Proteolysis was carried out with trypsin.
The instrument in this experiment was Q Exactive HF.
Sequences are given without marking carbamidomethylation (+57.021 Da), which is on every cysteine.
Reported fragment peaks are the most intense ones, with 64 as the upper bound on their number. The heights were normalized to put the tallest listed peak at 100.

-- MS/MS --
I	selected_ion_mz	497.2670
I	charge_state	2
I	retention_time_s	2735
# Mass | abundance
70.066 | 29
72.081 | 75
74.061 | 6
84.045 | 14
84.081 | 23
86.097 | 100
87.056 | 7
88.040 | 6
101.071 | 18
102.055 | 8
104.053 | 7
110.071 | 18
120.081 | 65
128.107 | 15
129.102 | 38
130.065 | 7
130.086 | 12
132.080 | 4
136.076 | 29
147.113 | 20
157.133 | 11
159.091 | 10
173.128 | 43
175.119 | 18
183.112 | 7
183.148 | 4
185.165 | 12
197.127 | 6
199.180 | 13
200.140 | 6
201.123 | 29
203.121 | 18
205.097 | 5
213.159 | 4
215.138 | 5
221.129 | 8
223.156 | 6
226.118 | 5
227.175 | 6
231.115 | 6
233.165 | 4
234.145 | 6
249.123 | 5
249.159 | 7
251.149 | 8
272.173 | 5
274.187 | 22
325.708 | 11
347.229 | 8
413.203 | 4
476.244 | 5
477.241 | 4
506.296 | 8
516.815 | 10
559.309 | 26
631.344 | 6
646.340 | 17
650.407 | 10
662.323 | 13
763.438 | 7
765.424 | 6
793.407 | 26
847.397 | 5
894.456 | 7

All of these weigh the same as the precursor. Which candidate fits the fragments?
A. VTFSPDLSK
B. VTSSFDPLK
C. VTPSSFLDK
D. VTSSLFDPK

Choose A, VTFSPDLSK. Ion types: b and y; matched: 8 for A, 4 for B, 4 for C and 4 for D.

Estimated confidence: secure
Explained peaks: P immonium (70.066); V immonium (72.081); T immonium (74.061); K-NH3 immonium (84.081); L/I immonium (86.097); D immonium (88.040); F immonium (120.081); y1-H2O (129.102); y1-NH3 (130.086); y1 (147.113); a2 (173.128); b2-H2O (183.112); b2 (201.123); internal-TF-CO (221.129); internal-TF-H2O (231.115); y2 (234.145); internal-TF (249.123); y3 (347.229); internal-SPDL (413.203); y5 (559.309); y6 (646.340); y7 (793.407); y8 (894.456)